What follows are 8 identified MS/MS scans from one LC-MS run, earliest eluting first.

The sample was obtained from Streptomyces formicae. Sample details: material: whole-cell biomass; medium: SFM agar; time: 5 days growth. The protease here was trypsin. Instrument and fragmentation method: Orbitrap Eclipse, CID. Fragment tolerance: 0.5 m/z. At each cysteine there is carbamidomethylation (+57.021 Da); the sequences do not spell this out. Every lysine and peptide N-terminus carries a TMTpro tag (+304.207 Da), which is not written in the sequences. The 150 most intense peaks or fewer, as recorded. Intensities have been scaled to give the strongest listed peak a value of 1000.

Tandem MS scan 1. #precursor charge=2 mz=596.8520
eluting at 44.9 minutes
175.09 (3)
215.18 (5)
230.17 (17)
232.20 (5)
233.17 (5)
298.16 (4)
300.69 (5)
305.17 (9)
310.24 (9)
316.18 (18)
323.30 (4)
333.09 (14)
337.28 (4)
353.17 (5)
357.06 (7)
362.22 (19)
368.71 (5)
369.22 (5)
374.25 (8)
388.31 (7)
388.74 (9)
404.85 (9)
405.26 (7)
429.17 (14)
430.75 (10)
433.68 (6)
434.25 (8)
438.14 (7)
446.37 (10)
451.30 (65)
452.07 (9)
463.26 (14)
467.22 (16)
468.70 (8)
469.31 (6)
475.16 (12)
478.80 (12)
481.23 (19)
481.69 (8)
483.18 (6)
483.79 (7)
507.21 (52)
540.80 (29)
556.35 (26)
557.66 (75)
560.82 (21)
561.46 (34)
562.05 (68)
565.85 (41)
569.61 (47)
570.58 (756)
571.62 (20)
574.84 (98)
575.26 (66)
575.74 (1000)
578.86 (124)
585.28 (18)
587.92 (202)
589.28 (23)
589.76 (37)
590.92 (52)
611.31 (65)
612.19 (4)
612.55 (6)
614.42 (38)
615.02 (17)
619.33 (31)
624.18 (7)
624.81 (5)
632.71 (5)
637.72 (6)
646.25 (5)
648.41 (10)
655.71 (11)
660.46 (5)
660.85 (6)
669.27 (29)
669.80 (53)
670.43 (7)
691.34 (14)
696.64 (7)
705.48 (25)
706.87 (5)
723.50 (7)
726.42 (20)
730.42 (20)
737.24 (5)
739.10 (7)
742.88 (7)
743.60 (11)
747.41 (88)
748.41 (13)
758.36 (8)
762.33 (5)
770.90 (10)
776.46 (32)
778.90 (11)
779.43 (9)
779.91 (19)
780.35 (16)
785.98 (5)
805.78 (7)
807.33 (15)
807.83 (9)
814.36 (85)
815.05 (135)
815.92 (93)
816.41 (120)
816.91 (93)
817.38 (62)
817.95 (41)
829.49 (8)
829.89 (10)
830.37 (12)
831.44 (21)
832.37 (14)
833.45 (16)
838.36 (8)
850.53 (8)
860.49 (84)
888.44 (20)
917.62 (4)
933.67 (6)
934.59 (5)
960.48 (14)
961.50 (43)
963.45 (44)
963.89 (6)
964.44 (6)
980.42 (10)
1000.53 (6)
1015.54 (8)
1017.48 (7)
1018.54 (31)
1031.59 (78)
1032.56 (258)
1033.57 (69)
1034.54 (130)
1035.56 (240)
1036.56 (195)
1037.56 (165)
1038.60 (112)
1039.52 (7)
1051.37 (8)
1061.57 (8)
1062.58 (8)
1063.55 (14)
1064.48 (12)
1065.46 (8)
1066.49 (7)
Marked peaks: 587.92 prec-H2O++ | 747.41 b5 | 814.36 y8-NH3 | 860.49 b6 | 961.50 b7 | 1018.54 b8 | 619.33 b4 | 556.35 y5-H2O | 831.44 y8 | 832.37 y8 13C | 748.41 b5 13C
Assignment: GTGVQITGR
Confidence: probable

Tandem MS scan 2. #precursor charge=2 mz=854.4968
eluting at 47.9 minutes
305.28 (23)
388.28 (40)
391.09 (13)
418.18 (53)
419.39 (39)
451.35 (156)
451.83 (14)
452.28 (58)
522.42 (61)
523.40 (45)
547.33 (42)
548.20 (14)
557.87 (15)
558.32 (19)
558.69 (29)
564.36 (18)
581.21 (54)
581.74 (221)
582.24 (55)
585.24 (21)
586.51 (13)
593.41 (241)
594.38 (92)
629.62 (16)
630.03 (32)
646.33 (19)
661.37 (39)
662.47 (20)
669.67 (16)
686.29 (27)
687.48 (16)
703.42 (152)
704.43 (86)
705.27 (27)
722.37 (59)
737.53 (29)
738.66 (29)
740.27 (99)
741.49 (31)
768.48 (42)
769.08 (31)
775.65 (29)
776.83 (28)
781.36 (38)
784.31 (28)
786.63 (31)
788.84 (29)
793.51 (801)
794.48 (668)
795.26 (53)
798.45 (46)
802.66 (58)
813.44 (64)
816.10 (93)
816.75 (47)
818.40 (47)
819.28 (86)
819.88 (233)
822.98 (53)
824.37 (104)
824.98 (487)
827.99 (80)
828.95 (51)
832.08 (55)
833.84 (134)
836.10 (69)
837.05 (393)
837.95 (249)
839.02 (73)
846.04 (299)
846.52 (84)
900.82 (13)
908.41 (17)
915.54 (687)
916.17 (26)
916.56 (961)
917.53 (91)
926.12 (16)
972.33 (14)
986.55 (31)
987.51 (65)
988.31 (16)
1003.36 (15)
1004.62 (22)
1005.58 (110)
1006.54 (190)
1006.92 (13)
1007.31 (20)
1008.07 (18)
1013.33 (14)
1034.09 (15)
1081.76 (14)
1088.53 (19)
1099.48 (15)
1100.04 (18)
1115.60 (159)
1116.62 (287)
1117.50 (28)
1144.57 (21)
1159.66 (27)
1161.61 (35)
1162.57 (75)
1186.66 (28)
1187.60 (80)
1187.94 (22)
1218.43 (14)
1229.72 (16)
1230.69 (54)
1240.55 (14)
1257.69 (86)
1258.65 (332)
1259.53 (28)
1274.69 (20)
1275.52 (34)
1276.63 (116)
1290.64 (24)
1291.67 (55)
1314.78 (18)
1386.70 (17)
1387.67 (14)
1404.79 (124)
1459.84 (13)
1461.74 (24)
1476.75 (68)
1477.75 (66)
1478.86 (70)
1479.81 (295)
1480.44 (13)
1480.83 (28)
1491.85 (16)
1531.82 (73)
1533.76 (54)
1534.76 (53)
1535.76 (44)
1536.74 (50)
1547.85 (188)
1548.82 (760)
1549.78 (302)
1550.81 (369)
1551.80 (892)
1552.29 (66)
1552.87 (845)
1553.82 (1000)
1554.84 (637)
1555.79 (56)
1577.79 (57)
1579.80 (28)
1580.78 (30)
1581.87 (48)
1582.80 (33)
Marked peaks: 793.51 y5 | 915.54 b5 | 593.41 y3 | 1115.60 b7 | 451.35 y1 | 703.42 b3 | 1005.58 y7 | 594.38 y3 13C | 1257.69 b9 | 987.51 y7-H2O | 522.42 y2 | 722.37 y4 | 547.33 b2 | 1161.61 y8 | 986.55 b6 | 1186.66 b8 | 1290.64 y9 | 988.31 y7-H2O 13C | 548.20 b2 13C
Assignment: IERPDAEAAK
Confidence: secure

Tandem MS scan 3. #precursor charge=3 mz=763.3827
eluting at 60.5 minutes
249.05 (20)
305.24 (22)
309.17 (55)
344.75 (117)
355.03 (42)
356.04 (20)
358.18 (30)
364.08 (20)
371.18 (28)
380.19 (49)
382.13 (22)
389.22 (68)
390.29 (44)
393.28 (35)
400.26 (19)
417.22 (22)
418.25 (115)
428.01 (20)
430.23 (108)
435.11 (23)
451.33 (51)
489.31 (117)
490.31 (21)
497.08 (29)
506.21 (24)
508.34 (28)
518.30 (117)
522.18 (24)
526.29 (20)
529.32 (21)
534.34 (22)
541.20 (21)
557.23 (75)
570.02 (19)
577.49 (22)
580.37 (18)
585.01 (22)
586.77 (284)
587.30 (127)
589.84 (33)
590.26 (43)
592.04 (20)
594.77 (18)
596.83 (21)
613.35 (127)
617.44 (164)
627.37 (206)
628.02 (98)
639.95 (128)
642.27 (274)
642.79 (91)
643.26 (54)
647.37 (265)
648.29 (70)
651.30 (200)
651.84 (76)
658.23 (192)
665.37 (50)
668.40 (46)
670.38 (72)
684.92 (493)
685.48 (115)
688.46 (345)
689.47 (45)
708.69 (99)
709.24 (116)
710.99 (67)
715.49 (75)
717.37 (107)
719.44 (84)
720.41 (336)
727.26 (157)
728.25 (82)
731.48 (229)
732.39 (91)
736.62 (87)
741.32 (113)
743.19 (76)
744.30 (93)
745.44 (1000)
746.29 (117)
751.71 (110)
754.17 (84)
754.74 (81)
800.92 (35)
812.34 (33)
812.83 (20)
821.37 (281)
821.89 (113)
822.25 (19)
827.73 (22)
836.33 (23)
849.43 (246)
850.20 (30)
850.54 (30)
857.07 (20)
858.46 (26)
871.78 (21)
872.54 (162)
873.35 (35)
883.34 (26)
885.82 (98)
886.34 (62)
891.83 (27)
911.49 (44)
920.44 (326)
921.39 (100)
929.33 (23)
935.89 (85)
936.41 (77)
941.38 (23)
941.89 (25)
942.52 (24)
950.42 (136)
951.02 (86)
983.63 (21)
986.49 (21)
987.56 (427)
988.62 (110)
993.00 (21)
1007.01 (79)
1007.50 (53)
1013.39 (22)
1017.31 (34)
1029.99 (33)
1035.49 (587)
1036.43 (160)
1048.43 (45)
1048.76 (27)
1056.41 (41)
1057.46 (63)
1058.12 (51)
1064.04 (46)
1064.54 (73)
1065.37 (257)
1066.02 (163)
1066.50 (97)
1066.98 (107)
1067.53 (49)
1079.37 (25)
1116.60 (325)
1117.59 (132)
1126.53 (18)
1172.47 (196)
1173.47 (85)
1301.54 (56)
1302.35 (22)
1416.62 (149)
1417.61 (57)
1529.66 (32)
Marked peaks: 745.44 y6-NH3 | 1035.49 y9 | 684.92 b10++ | 987.56 b7 | 688.46 b4 | 720.41 b11++ | 920.44 y8 | 1116.60 b8 | 586.77 y10++ | 821.37 b13++ | 642.27 y11-H2O++ | 647.37 y5 | 849.43 y7 | 731.48 a5 | 627.37 b9++ | 651.30 y11++ | 1172.47 y10 | 617.44 b3 | 872.54 b6 | 1036.43 y9 13C | 1416.62 y12 | 950.42 b15++ | 1117.59 b8 13C | 518.30 y4 | 489.31 b2 | 746.29 y6-NH3 13C | 709.24 y12++ | 418.25 b1 | 988.62 b7 13C | 921.39 y8 13C | 885.82 b14++ | 935.89 y17++ | 1173.47 y10 13C | 1007.01 b16++ | 648.29 y5 13C | 389.22 y3 | 1417.61 y12 13C | 1301.54 y11 | 689.47 b4 13C | 800.92 y14++ | 873.35 b6 13C | 1529.66 y13 | 1302.35 y11 13C | 490.31 b2 13C
Assignment: IAQAAIDEHDASDEELTR
Confidence: secure

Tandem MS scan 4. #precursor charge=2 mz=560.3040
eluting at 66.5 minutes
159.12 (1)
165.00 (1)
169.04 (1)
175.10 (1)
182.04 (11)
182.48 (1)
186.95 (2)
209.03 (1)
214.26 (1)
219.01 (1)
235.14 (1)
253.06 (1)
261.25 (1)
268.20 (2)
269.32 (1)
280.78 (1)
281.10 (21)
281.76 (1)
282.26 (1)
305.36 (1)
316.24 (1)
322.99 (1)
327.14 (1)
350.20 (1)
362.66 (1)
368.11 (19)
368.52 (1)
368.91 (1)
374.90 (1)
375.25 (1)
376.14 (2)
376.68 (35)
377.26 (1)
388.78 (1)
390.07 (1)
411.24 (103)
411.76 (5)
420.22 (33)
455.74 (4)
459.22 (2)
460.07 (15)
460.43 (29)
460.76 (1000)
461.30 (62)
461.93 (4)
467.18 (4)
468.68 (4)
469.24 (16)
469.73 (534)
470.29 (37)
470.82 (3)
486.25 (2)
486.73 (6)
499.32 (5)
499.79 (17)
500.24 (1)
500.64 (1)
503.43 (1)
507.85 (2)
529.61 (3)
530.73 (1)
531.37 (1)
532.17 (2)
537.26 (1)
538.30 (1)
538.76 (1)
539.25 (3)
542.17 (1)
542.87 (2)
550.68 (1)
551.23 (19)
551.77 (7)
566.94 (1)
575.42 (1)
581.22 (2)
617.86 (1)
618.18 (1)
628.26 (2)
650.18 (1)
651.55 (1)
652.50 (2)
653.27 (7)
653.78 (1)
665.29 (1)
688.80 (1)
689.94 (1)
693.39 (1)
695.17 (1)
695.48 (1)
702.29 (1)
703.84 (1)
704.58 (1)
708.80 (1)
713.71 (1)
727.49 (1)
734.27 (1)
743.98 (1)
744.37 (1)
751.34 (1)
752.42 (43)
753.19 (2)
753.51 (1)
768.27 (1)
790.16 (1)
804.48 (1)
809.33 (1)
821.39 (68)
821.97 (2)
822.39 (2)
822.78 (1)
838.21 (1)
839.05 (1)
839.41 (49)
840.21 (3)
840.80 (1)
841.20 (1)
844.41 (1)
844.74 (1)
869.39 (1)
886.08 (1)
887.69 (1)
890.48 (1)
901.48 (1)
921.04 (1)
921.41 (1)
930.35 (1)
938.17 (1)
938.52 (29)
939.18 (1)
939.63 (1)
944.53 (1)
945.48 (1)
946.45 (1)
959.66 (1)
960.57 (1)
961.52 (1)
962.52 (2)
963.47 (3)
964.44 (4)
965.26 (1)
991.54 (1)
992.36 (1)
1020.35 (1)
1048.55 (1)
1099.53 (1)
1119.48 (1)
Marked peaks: 821.39 b5-H2O | 839.41 b5 | 752.42 b4 | 938.52 b6 | 281.10 y2
Assignment: AYNVSVY
Confidence: probable

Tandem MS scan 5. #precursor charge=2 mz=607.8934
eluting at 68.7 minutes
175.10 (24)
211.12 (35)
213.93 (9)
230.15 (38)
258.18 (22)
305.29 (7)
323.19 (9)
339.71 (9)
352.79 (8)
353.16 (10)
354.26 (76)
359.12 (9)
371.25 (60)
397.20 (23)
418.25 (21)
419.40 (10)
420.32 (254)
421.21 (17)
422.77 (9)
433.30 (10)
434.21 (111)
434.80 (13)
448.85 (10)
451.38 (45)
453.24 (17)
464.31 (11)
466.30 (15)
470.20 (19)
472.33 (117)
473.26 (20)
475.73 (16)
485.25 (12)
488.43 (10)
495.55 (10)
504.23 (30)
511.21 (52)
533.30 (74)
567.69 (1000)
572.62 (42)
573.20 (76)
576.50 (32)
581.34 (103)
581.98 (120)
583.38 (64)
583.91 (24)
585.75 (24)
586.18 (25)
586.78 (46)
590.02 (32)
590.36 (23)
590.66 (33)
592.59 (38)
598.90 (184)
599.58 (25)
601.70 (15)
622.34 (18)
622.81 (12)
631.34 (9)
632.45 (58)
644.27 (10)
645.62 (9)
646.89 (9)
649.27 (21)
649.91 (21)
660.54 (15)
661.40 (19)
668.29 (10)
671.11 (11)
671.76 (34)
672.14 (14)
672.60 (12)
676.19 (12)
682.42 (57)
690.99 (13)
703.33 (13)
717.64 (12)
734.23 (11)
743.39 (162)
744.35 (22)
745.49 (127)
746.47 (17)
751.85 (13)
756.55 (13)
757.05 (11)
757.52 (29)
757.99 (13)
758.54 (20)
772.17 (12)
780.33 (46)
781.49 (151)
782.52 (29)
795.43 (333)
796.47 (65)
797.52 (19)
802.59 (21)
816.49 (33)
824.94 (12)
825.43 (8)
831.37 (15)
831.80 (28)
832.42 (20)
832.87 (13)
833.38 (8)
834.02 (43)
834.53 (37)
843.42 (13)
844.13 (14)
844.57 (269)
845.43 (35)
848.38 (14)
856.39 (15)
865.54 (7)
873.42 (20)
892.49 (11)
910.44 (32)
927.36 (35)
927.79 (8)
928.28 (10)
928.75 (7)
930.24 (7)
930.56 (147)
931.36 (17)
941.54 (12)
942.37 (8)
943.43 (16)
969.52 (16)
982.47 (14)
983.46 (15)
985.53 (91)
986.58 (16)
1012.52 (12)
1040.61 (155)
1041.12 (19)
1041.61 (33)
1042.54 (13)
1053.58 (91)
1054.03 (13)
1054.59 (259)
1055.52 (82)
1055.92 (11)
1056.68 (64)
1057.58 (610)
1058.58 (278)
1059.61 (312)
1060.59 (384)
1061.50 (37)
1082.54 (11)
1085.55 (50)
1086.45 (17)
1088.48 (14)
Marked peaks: 844.57 b5 | 598.90 prec-H2O++ | 1040.61 b7 | 781.49 y7 | 745.49 b4 | 434.21 b1 | 354.26 y3-NH3 | 533.30 b2 | 583.38 y5 | 371.25 y3 | 632.45 b3 | 682.42 y6 | 845.43 b5 13C | 816.49 a5 | 782.52 y7 13C | 175.10 y1 | 746.47 b4 13C
Assignment: EVVIVPVR
Confidence: probable

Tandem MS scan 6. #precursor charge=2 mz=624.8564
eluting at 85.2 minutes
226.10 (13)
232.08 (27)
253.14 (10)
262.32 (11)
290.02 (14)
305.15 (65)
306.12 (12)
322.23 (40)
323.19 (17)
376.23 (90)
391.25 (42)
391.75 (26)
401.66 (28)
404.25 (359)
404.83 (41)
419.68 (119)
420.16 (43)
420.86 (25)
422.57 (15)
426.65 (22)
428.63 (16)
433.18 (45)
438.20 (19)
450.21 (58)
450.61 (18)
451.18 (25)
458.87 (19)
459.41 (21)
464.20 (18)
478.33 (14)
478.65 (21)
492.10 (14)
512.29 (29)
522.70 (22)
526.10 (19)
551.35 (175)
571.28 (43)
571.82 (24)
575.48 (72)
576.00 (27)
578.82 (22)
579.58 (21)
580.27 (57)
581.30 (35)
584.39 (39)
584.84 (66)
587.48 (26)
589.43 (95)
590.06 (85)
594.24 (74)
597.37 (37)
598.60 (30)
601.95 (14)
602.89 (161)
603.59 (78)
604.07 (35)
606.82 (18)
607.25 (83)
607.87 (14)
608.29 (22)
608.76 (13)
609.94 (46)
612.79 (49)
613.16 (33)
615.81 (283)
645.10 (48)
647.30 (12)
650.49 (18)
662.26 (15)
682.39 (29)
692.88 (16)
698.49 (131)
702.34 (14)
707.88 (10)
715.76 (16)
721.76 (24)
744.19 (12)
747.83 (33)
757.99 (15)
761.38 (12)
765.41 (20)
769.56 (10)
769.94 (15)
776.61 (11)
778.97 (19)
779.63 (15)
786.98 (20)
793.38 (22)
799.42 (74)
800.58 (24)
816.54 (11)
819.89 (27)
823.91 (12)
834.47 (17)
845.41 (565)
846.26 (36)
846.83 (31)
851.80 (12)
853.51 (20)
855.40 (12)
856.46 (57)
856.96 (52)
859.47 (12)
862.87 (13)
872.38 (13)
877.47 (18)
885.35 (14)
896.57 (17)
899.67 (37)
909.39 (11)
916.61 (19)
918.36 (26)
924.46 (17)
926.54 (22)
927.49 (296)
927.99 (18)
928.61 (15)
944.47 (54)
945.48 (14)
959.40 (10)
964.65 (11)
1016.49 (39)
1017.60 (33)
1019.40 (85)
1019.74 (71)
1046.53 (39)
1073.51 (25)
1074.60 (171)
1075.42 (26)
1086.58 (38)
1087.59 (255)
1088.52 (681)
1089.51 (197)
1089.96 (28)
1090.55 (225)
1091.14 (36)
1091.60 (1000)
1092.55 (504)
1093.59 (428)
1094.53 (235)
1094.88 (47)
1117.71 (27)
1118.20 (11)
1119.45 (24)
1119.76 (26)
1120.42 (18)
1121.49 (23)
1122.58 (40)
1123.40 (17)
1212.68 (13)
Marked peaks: 845.41 y7 | 404.25 b1 | 927.49 b6 | 615.81 prec-H2O++ | 551.35 b2 or y5 | 1074.60 b7 | 698.49 b3 or y6 | 376.23 y3-NH3 or a1 | 799.42 b4 | 305.15 y2-NH3 | 450.21 y4 | 856.46 b5 | 433.18 y4-NH3 | 322.23 y2 | 846.26 y7 13C | 1075.42 b7 13C | 800.58 b4 13C
Assignment: VFFTGAFR
Confidence: secure

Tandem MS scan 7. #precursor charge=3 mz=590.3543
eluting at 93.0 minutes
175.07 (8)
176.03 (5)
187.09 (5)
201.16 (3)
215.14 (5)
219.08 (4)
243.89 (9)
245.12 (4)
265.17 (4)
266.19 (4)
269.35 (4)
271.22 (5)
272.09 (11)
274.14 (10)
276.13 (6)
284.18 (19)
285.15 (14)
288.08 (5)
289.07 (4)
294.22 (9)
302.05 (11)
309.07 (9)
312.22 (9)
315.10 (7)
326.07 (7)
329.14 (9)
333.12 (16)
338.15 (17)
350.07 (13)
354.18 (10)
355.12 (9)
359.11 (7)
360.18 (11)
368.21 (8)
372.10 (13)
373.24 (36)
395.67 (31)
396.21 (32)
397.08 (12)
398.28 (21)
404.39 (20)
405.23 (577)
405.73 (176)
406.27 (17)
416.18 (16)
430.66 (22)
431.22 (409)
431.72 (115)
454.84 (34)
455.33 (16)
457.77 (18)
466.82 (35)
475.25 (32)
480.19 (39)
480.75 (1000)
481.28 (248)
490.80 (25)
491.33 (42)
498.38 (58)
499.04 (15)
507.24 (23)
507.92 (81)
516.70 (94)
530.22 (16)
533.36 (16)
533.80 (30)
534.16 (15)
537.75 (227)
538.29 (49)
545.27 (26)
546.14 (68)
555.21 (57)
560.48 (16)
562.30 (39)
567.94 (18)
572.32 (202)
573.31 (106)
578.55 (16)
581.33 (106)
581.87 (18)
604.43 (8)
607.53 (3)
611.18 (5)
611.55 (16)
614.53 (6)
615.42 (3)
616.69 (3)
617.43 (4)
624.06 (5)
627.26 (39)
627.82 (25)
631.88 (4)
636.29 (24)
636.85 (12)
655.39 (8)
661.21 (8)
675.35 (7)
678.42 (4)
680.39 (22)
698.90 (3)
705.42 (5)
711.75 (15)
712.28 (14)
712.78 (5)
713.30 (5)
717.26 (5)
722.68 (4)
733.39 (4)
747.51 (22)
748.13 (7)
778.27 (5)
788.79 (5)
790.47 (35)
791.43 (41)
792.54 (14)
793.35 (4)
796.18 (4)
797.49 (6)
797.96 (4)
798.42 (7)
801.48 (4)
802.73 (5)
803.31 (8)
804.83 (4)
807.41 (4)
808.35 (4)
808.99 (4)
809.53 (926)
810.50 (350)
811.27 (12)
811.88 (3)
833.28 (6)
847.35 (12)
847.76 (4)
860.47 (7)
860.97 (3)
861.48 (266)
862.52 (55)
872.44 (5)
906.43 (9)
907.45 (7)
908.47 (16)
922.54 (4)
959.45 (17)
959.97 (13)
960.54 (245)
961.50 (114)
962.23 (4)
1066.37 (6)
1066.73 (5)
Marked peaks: 480.75 b7++ | 809.53 y7 | 405.23 y7++ | 431.22 b6++ | 810.50 y7 13C | 861.48 b6 | 960.54 b7 | 961.50 b7 13C | 498.38 y4 | 862.52 b6 13C | 790.47 b5 | 454.84 y8++ | 636.29 b10++
Assignment: IEGADAVPTLPLLR
Confidence: probable

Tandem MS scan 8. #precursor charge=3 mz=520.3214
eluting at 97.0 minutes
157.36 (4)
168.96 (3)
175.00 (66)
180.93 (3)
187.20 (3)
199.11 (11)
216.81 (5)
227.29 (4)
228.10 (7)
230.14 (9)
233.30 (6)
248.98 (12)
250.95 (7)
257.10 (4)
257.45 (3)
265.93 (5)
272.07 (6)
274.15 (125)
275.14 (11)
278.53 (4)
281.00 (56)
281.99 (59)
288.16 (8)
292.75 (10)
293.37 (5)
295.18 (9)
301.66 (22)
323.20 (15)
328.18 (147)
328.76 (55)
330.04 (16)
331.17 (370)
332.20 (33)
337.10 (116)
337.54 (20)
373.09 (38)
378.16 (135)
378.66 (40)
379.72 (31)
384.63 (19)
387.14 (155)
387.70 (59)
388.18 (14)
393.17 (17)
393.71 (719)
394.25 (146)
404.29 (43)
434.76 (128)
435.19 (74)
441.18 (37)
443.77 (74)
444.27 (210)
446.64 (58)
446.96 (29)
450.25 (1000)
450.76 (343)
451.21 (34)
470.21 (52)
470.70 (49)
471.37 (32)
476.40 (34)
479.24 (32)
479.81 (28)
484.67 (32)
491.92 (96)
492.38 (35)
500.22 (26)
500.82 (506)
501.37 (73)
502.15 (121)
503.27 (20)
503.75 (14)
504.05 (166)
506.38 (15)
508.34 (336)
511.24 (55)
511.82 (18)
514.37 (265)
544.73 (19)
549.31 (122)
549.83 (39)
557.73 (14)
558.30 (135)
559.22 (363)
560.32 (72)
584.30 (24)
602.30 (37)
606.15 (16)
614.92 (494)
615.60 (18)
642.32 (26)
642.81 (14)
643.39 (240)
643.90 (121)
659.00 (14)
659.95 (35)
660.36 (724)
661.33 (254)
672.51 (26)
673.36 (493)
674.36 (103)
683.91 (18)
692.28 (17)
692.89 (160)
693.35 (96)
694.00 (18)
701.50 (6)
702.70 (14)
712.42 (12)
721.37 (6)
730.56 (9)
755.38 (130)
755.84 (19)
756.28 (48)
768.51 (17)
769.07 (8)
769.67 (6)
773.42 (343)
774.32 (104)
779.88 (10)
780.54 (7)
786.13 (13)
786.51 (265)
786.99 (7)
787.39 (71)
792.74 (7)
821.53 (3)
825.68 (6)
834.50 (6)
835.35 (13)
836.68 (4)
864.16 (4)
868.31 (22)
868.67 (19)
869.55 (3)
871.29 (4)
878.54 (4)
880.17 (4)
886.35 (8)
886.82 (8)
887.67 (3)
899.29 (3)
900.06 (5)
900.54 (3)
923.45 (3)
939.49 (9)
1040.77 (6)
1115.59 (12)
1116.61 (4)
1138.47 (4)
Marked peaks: 450.25 b6++ | 660.36 y6 | 393.71 b5++ | 500.82 b7++ | 614.92 b9++ | 673.36 b4 | 331.17 y3 | 559.22 y5 | 773.42 y7 | 786.51 b5 | 514.37 prec-H2O+++ | 661.33 y6 13C | 643.39 b10++ | 444.27 y4 | 692.89 b11++ | 387.14 y7++ | 378.16 y7-H2O++ | 558.30 b8++ | 755.38 y7-H2O | 434.76 y8-H2O++ | 274.15 y2 | 549.31 b8-H2O++ | 774.32 y7 13C | 674.36 b4 13C | 491.92 b7-H2O++ | 443.77 y8++ | 501.37 b2 | 560.32 y5 13C | 175.00 y1 | 404.29 b1 | 602.30 b3 | 479.24 y9++ | 642.32 y6-H2O | 584.30 b3-H2O
Assignment: VPTAILTDLGVR
Confidence: secure